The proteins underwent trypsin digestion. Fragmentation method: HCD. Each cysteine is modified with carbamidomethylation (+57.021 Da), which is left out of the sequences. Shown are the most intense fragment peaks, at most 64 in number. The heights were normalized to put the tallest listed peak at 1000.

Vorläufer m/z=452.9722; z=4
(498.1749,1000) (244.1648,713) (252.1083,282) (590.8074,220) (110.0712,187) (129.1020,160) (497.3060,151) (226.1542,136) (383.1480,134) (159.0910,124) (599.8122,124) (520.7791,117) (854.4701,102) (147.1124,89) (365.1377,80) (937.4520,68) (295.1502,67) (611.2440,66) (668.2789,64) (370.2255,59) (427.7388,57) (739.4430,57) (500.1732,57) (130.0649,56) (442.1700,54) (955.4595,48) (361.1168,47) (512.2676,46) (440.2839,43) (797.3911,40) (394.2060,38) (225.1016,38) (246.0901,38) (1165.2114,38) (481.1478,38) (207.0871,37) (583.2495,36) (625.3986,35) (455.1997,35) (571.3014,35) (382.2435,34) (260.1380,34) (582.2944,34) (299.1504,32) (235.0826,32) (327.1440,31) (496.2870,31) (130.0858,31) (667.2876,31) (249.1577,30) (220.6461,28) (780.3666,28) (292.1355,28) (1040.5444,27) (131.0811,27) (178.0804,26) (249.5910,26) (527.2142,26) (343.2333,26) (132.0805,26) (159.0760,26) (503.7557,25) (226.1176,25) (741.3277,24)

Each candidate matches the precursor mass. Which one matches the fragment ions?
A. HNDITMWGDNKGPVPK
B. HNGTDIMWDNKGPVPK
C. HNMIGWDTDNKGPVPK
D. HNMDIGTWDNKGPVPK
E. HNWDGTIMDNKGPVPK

Which one? D, HNMDIGTWDNKGPVPK.

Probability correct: 99%
Fragment matches:
147.1124,y1 +K
244.1648,y2 +P
343.2333,y3 +V
440.2839,y4 +P
220.6461,y4++
497.3060,y5 +G
249.1577,y5++
625.3986,y6 +K
739.4430,y7 +N
370.2255,y7++
854.4701,y8 +D
427.7388,y8++
1040.5444,y9 +W
520.7791,y9++
571.3014,y10++ +T
599.8122,y11++ +G
252.1083,b2 +HN
383.1480,b3 +M
498.1749,b4 +D
249.5910,b4++
668.2789,b6 +IG
129.1020,y1-H2O
130.0858,y1-NH3
226.1542,y2-H2O
512.2676,y9-NH3++
590.8074,y11-H2O++
235.0826,b2-NH3
365.1377,b3-H2O
481.1478,b4-NH3
131.0811,int GT-CO
159.0760,int GT
246.0901,int NM
361.1168,int NMD
382.2435,int KGPV
110.0712,immonium H
159.0910,immonium W